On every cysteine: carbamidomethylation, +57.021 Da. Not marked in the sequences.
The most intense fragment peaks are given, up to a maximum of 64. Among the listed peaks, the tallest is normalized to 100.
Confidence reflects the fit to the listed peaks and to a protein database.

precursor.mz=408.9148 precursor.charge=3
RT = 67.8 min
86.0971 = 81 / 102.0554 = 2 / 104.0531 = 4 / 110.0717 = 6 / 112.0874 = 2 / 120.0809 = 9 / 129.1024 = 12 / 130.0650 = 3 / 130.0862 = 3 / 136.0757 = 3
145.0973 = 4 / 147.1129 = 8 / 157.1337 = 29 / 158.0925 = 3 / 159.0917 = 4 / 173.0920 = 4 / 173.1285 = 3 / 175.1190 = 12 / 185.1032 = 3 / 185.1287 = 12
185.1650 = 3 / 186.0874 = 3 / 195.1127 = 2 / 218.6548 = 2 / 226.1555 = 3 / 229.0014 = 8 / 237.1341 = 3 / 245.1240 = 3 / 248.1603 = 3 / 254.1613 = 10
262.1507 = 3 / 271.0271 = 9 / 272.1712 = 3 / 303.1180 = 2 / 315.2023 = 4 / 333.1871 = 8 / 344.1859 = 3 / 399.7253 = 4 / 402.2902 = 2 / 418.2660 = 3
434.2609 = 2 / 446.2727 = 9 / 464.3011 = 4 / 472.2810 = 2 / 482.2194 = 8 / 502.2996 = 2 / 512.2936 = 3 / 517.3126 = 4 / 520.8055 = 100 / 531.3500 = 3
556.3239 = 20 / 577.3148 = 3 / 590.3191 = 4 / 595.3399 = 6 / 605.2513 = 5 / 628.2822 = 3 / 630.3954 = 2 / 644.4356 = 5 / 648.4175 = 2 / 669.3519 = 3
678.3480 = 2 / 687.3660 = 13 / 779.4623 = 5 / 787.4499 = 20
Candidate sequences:
- LAPRPLMLASR | confident, 99%
Mods: none
Molecular formula: C54H97N17O13S
Share of listed intensity explained: 66%
Bond coverage: 9 of 10
Measured neutral mass: 1223.723 Da
Order not shown by the fragments: P5-L6
Labelled peaks: y1 175.1190, y2 262.1507, y3 333.1871, y4 446.2727, y5 577.3148, y7 787.4499, y8 2+ 472.2810, y9 2+ 520.8055, y10 2+ 556.3239, b2 185.1287, b6 648.4175, b7 779.4623, y1-NH3 158.0925, y2-NH3 245.1240, y9-NH3 2+ 512.2936, a2 157.1337, int. PR 254.1613, int. PRPL 464.3011, int. PRPLM 595.3399, imm. L/I 86.0971, imm. M 104.0531, imm. R-NH3 112.0874

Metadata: The sample is from Homo sapiens. Experimental condition: strain: HEK293T; material: cells. Proteins were digested with trypsin. Frag. method: HCD.